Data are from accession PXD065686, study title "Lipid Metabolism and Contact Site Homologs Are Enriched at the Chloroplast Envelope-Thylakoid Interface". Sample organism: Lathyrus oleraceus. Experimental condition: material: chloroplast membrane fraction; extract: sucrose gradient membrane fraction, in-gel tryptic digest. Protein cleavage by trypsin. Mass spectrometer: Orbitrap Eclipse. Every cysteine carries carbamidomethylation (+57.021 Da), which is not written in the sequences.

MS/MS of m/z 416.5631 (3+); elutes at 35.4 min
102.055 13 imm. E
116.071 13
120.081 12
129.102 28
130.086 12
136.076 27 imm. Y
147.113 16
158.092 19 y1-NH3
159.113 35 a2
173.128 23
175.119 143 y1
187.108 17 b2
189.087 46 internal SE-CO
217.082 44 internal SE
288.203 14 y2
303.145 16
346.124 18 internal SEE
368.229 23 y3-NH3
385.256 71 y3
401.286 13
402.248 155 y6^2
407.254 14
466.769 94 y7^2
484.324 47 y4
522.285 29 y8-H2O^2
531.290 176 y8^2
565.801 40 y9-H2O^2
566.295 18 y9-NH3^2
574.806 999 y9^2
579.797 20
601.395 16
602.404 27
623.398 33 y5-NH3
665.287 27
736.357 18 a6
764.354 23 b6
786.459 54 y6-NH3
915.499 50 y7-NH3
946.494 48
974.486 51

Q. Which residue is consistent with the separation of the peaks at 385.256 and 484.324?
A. They sit 99.068 apart, and that matches valine (V) (residue mass 99.068).

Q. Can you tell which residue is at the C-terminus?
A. Arginine, written R.

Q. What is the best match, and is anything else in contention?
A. VSEEYRVPLR (prob. 0.99)

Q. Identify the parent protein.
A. Small ribosomal subunit protein uS9c (KIW84_060255, A0A9D4W0X8, Pisum sativum), residues 165 to 174.